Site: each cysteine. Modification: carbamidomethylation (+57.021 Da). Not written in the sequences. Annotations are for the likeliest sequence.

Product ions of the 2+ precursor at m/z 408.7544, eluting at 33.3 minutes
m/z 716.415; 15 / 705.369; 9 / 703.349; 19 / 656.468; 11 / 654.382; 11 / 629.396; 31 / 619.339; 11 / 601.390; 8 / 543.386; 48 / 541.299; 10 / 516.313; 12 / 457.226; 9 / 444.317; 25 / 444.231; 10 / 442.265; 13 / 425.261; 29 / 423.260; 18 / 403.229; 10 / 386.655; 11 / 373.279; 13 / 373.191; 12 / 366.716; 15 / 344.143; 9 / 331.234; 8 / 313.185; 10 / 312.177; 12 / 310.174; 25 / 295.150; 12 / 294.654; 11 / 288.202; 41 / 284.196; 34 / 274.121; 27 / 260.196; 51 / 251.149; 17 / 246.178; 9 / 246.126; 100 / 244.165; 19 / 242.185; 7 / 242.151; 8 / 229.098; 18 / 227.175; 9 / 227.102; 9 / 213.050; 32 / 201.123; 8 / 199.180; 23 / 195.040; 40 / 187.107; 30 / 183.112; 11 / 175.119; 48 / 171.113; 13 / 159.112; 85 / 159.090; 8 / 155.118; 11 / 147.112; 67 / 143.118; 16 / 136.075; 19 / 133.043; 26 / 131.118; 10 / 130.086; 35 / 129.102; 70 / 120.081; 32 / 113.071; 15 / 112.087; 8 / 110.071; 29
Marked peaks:
147.11  y1 +K
260.20  y2 +L
373.28  y3 +I
444.32  y4 +A
543.39  y5 +V
656.47  y6 +L
274.12  b2 +CL
373.19  b3 +V
444.23  b4 +A
129.10  y1-18
130.09  y1-17
242.19  y2-18
133.04  a1
246.13  a2
284.20  LVA internal
Proposed sequence: CLVAILK [0.99]
Mods: only the fixed ones | Elemental formula: C37H69N9O9S | Calculated mass: 815.4939 Da | Cleavages seen: 6 of 6 | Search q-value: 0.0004 | Observed mass: 815.494 Da

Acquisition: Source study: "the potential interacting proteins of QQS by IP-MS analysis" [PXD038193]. Origin (species): Arabidopsis thaliana. Recorded for this sample: material: anthers; time: flower stage 12-15; genotype: wild type; extract: anti-FLAG immunoprecipitation. Digestion protease: trypsin. Instrument = LTQ; fragmentation = HCD.